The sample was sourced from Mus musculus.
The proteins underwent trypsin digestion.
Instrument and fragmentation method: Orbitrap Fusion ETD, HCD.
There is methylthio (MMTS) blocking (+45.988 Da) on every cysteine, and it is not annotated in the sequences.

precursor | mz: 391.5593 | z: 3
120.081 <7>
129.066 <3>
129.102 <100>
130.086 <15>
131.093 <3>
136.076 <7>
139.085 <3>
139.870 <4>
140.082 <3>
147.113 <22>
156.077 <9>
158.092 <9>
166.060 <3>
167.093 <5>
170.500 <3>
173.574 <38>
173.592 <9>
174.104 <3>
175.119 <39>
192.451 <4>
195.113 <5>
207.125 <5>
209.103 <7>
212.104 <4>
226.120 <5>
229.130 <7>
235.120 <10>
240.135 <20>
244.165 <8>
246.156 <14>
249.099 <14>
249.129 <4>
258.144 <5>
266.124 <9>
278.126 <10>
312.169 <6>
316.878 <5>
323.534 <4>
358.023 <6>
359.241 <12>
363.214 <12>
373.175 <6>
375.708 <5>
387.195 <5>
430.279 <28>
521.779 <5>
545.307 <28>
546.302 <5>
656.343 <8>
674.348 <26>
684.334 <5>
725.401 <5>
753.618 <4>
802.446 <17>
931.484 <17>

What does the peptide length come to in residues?
10 residues.

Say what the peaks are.
y1 175.119; y4 430.279; y5 545.307; y6 674.348; y8 931.484; y7 802.446; y2 246.156; y3 359.241; y1-NH3 158.092; y6-H2O 656.343; y2-NH3 229.130; int KED 373.175; y9-NH3 2+ 521.779

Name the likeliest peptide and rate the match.
LKEKEDALAR
Confidence: 99%